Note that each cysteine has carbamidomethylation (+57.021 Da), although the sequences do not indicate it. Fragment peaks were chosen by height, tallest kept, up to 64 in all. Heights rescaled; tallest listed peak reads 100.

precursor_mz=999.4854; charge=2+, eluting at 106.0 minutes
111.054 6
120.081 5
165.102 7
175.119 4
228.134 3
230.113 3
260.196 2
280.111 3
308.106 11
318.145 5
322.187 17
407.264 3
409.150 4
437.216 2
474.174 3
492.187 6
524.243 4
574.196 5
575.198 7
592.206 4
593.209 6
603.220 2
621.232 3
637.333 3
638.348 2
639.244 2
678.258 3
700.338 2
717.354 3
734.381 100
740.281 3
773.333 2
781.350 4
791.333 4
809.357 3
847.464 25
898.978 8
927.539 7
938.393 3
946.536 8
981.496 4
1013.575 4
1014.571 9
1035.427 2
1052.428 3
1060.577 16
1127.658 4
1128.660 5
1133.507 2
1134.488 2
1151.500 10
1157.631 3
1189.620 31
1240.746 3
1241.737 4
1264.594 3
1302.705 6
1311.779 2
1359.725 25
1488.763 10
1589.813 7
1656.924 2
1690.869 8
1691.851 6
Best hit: FCTTEGIENVIPLSDFR, probability 0.99
Mods: only the fixed ones | Elemental formula: C88H136N22O29S | Monoisotopic mass: 1996.9564 Da | Precursor error: -0.1 ppm | Share of listed intensity explained: 72% | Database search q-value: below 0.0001 | Order not shown by the fragments: F1-C2
Marked peaks:
111.054 6 ?
120.081 5 imm. F
165.102 7 ?
175.119 4 y1
228.134 3 ?
230.113 3 ?
260.196 2 ?
280.111 3 a2
308.106 11 b2
318.145 5 ?
322.187 17 y2
407.264 3 ?
409.150 4 b3
437.216 2 y3
474.174 3 ?
492.187 6 b4-H2O
524.243 4 y4
574.196 5 ?
575.198 7 ?
592.206 4 ?
593.209 6 ?
603.220 2 ?
621.232 3 b5-H2O
637.333 3 y5
638.348 2 ?
639.244 2 b5
678.258 3 b6-H2O
700.338 2 ?
717.354 3 y6-NH3
734.381 100 y6
740.281 3 ?
773.333 2 ?
781.350 4 a7
791.333 4 b7-H2O
809.357 3 b7
847.464 25 y7
898.978 8 ?
927.539 7 ?
938.393 3 b8
946.536 8 y8
981.496 4 ?
1013.575 4 ?
1014.571 9 ?
1035.427 2 ?
1052.428 3 b9
1060.577 16 y9
1127.658 4 ?
1128.660 5 ?
1133.507 2 ?
1134.488 2 b10-NH3
1151.500 10 b10
1157.631 3 ?
1189.620 31 y10
1240.746 3 ?
1241.737 4 ?
1264.594 3 b11
1302.705 6 y11
1311.779 2 ?
1359.725 25 y12
1488.763 10 y13
1589.813 7 y14
1656.924 2 ?
1690.869 8 y15
1691.851 6 ?

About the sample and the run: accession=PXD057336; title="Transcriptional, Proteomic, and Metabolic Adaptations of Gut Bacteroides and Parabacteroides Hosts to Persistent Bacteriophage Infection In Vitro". The peptides result from digestion with trypsin. Acquisition: HCD on Orbitrap Exploris 480.